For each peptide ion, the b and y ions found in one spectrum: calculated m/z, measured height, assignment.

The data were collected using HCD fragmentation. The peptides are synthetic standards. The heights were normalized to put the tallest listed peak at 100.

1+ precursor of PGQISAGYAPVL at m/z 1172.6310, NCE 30
* 283.140|100 (b3)
* 328.223|36 (y3)
* 396.224|52 (b4)
* 399.260|8 (y4)
* 483.256|17 (b5)
* 554.293|14 (b6)
* 611.315|14 (b7)
* 774.378|23 (b8)
* 845.415|46 (b9)

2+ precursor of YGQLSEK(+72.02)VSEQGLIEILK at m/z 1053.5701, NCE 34
* 147.113|49 (y1)
* 221.092|19 (b2)
* 260.197|28 (y2)
* 349.151|100 (b3)
* 373.281|17 (y3)
* 462.235|16 (b4)
* 502.324|39 (y4)
* 615.408|19 (y5)
* 728.492|9 (y6)
* 785.513|21 (y7)
* 913.572|9 (y8)
* 977.494|8 (b8)
* 1042.614|12 (y9)
* 1129.646|75 (y10)
* 1228.715|35 (y11)
* 1428.831|9 (y12)
* 1644.905|18 (y14)

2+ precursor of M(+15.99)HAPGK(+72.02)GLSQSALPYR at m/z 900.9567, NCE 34
* 175.119|18 (y1)
* 285.102|49 (b2)
* 338.182|3 (y2)
* 356.139|33 (b3)
* 435.235|11 (y3)
* 723.391|8 (y13++)
* 758.910|6 (y14++)
* 827.439|7 (y15++)
* 921.479|7 (y8)
* 1091.584|15 (y10)
* 1291.700|4 (y11)
* 1348.722|6 (y12)
* 1445.775|100 (y13)
* 1516.812|23 (y14)

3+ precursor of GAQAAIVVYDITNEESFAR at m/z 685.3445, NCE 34
* 129.066|15 (b2)
* 175.119|42 (y1)
* 246.156|10 (y2)
* 257.124|30 (b3)
* 328.162|19 (b4)
* 393.224|10 (y3)
* 399.199|31 (b5)
* 480.257|41 (y4)
* 512.283|25 (b6)
* 591.275|3 (y10++)
* 609.299|43 (y5)
* 611.351|23 (b7)
* 710.420|10 (b8)
* 738.342|31 (y6)
* 852.385|65 (y7)
* 873.483|3 (b9)
* 953.432|100 (y8)
* 1066.516|26 (y9)
* 1181.543|43 (y10)
* 1344.607|37 (y11)
* 1443.675|16 (y12)
* 1542.743|2 (y13)

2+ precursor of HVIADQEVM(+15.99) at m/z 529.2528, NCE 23
* 166.053|100 (y1)
* 237.135|3 (b2)
* 265.122|32 (y2)
* 332.674|2 (b6++)
* 350.219|4 (b3)
* 394.164|2 (y3)
* 397.196|13 (b7++)
* 421.256|4 (b4)
* 446.730|7 (b8++)
* 536.283|6 (b5)
* 664.341|11 (b6)
* 708.287|1 (y6)
* 793.384|59 (b7)
* 821.371|1 (y7)
* 892.452|83 (b8)

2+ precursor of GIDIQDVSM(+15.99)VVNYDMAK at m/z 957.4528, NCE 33
* 147.113|34 (y1)
* 171.113|40 (b2)
* 218.150|22 (y2)
* 286.140|100 (b3)
* 349.190|16 (y3)
* 399.224|19 (b4)
* 464.217|19 (y4)
* 627.281|14 (y5)
* 642.309|11 (b6)
* 741.324|27 (y6)
* 840.392|30 (y7)
* 939.460|9 (y8)
* 1173.528|19 (y10)
* 1272.596|8 (y11)

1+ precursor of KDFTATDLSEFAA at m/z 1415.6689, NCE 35
* 244.129|37 (b2)
* 308.160|3 (y3)
* 391.198|29 (b3)
* 437.203|2 (y4)
* 492.245|20 (b4)
* 524.235|2 (y5)
* 563.282|42 (b5)
* 637.319|2 (y6)
* 664.330|39 (b6)
* 779.357|100 (b7)
* 892.441|49 (b8)
* 979.473|27 (b9)
* 1108.516|30 (b10)
* 1255.584|18 (b11)
* 1326.621|14 (b12)